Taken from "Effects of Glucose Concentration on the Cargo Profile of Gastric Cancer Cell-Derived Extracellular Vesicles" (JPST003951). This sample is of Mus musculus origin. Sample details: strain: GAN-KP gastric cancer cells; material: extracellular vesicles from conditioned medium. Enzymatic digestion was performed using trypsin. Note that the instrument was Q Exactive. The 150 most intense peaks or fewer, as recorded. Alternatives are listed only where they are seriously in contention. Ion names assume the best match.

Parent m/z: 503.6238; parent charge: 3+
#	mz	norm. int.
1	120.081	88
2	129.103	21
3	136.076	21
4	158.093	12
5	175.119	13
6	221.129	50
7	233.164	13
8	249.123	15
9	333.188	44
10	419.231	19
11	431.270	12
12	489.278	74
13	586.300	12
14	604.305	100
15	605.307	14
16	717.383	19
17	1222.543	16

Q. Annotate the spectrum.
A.
175.119 y1
333.188 y3
489.278 y5
604.305 y6
717.383 y7
249.123 b2
419.231 b4
158.093 y1-NH3
586.300 y6-H2O
221.129 a2
120.081 imm. F
605.307 y6 M+1

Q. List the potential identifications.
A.
1. TFIGIFLIDGVTGR (near certain)

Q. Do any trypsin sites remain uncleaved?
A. There are none.